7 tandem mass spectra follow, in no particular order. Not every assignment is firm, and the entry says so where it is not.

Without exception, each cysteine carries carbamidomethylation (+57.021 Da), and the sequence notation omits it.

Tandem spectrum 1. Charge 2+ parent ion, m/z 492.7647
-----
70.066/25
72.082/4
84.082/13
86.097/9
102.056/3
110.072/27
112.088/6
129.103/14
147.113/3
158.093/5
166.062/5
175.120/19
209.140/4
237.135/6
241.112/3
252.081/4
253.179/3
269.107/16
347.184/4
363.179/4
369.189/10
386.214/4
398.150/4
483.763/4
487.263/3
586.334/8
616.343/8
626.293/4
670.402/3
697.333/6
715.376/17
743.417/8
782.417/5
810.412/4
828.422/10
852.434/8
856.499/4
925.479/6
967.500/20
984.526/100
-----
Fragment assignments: 175.120 (y1), 616.343 (y5), 828.422 (y7), 369.189 (b3), 626.293 (b5), 697.333 (b6), 810.412 (b7), 158.093 (y1-17), 237.135 (b2-17), 782.417 (a7), 483.763 (prec-18^2+), 984.526 (prec), 70.066 (imm. P), 86.097 (imm. L/I), 102.056 (imm. E), 112.088 (imm. R-17)
Sequence: RPDQEALR (confidence 0.99)

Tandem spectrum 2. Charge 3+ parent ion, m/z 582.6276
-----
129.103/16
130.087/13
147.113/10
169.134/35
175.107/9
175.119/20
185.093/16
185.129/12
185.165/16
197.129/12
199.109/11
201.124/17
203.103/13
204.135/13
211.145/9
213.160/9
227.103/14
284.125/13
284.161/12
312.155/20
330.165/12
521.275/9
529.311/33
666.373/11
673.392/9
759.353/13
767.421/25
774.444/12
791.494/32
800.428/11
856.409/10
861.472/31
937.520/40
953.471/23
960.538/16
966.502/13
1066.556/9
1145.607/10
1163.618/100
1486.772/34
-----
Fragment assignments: 175.119 (y1), 966.502 (y8), 1486.772 (y14)
Sequence: MQPPSPAAPVVEETHR (confidence 0.60); alternatively none of these (confidence 0.40)

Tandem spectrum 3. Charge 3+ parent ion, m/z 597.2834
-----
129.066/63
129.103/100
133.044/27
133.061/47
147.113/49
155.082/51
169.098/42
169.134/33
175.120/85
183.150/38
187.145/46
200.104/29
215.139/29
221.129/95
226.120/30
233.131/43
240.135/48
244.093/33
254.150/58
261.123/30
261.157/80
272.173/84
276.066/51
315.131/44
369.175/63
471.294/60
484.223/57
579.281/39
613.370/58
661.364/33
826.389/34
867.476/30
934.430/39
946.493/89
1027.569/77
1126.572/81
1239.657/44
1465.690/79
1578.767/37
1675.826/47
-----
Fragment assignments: 147.113 (y1), 261.157 (y2), 471.294 (y4), 867.476 (y8), 1126.572 (y10), 1239.657 (y11), 129.066 (b2), 244.093 (b3), 129.103 (y1-18), 133.044 (imm. C(cam))
Sequence: GADCFLMQSHTAPINK (confidence 0.99)

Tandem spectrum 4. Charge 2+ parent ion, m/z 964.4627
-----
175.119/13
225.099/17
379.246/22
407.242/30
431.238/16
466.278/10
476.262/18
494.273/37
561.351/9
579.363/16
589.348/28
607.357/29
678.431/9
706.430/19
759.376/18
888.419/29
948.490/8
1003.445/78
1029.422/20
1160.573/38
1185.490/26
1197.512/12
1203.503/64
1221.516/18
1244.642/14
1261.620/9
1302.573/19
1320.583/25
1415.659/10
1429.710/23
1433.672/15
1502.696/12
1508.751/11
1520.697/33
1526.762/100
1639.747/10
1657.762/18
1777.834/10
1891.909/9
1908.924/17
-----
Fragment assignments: 175.119 (y1), 948.490 (y9), 1160.573 (y11), 1261.620 (y12), 1429.710 (y14), 1526.762 (y15), 1508.751 (y15-18)
Sequence: TDNAPPATPDFAQDAAAVR (confidence 0.90)

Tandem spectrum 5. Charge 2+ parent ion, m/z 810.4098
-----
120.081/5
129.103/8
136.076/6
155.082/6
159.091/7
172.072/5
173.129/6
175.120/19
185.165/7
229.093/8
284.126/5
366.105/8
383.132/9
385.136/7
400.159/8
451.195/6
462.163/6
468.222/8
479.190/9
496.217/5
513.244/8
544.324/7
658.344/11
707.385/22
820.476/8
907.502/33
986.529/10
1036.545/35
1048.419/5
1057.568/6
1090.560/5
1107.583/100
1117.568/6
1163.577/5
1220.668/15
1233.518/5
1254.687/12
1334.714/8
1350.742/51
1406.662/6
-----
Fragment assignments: 175.120 (y1), 544.324 (y4), 707.385 (y5), 820.476 (y6), 907.502 (y7), 1036.545 (y8), 1107.583 (y9), 1220.668 (y10), 1334.714 (y11), 172.072 (b2), 400.159 (b4), 513.244 (b5), 1090.560 (y9-17), 383.132 (b4-17), 496.217 (b5-17), 229.093 (int NN), 136.076 (imm. Y)
Sequence: GNNNIAESIYQQLR (confidence 0.99)

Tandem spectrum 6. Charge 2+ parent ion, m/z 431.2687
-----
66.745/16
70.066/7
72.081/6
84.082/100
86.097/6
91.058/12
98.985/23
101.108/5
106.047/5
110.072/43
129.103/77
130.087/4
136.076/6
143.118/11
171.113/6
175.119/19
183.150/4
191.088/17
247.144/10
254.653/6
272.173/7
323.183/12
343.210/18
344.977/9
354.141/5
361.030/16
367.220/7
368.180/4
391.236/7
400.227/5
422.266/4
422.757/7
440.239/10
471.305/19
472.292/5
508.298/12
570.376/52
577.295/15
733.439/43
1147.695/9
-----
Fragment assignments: 175.119 (y1), 343.210 (y3), 471.305 (y4), 570.376 (y5), 733.439 (y6), 367.220 (y6^2+), 391.236 (b3), 101.108 (a1), 422.266 (prec-18^2+), 422.757 (prec-17^2+), 70.066 (imm. P), 72.081 (imm. V), 84.082 (imm. K-17), 136.076 (imm. Y)
Sequence: KYVKPAR (confidence 0.99)

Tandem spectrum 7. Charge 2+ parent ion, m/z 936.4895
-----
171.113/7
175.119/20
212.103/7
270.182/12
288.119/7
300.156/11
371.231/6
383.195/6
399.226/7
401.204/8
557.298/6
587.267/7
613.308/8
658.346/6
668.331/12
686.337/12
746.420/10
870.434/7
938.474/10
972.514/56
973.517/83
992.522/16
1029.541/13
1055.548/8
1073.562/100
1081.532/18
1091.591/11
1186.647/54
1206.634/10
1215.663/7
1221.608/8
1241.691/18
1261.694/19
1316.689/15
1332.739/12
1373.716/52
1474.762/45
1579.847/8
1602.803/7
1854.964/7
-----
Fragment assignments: 175.119 (y1), 746.420 (y7), 972.514 (y9), 1073.562 (y10), 1186.647 (y11), 658.346 (y12^2+), 1602.803 (y15), 270.182 (b3), 399.226 (b4), 557.298 (b6), 686.337 (b7), 1055.548 (y10-18), 668.331 (b7-18), 371.231 (a4), 171.113 (int GL), 288.119 (int ETG), 300.156 (int GLE), 401.204 (int GLET)
Sequence: VGLETGEITPENTSGLVR (confidence 0.90)

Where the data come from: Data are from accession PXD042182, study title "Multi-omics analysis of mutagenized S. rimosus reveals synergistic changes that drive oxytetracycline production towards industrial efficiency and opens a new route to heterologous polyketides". Species sampled: Streptomyces rimosus subsp. rimosus. Protease for the digest: trypsin. Instrument used: Q Exactive HF. Where isotope peaks gave a fragment's charge, it was converted to its singly charged m/z.